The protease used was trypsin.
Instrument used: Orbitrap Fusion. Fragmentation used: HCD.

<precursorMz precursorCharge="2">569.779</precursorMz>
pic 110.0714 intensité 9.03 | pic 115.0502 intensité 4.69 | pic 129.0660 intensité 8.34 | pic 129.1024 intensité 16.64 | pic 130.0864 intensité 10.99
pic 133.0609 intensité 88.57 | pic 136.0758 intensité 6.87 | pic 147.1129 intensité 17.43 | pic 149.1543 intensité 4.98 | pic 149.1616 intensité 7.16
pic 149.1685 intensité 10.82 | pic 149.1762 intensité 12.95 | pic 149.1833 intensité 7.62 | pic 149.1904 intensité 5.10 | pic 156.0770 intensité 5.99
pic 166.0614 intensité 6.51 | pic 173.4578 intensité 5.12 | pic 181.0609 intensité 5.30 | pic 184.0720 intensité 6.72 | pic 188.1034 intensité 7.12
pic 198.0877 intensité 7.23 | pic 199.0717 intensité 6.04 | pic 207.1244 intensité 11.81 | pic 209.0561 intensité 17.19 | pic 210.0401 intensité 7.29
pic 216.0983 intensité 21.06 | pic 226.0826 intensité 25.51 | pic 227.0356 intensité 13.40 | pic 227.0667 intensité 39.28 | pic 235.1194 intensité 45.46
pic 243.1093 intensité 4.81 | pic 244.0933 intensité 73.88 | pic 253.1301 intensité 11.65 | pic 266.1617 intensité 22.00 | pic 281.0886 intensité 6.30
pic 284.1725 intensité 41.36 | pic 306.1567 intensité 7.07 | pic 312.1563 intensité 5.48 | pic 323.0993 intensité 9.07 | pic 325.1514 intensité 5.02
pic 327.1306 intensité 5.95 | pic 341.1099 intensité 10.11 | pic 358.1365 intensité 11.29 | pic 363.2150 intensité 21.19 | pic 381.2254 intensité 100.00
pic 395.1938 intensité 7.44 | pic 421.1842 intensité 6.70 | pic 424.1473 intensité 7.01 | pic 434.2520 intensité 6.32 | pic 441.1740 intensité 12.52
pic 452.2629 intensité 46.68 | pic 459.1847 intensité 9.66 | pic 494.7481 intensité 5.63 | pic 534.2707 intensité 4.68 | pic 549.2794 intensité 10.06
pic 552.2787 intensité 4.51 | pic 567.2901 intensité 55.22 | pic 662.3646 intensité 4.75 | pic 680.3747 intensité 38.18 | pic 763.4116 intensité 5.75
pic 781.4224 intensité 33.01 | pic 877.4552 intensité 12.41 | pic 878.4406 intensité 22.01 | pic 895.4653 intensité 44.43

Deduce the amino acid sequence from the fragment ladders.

The precursor m/z of 569.779 at charge 2+ translates to a neutral mass of 1137.543 Da.

Beginning at water plus a proton (19.018), read the y ions from the C-terminus:
y1 147.1129: +128.0951 = K
y2 284.1725: +137.0596 = H
y3 381.2254: +97.0529 = P
y4 452.2629: +71.0375 = A
y5 567.2901: +115.0272 = D
y6 680.3747: +113.0846 = L/I
y7 781.4224: +101.0477 = T
y8 895.4653: +114.0429 = N
Gap from the last y ion to MH+: 243.09 = a gap that could be D + Q, or E + N, or G + W

The b-ion series, read from the N-terminus, with a start of 1.007 (one proton):
b2 244.0933: +243.0860 = a gap that could be D + Q, or E + N, or G + W
b3 358.1365: +114.0432 = N
b4 459.1847: +101.0482 = T

So far the sequence reads <243.0860>NTLDAPHK, with masses in place of the unread parts. L = Leu or Ile.

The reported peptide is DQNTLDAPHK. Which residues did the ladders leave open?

DQ accounts for the 243.0860 gap (calc. 243.086).
Its calculated mass is 1137.541 Da, and the precursor gives 1137.543.

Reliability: 99%
Assignments:
381.2254: y3
244.0933: b2
567.2901: y5
452.2629: y4
235.1194: internal-PH
895.4653: y8
284.1725: y2
227.0667: b2-NH3
680.3747: y6
781.4224: y7
226.0826: b2-H2O
878.4406: y8-NH3
266.1617: y2-H2O
363.2150: y3-H2O
216.0983: a2
147.1129: y1
129.1024: y1-H2O
441.1740: b4-H2O
877.4552: y8-H2O
207.1244: internal-PH-CO
358.1365: b3
130.0864: y1-NH3
341.1099: b3-NH3
549.2794: y5-H2O
459.1847: b4
110.0714: immonium H
306.1567: internal-APH
421.1842: internal-DAPH
434.2520: y4-H2O
763.4116: y7-H2O
243.1093: internal-QN
662.3646: y6-H2O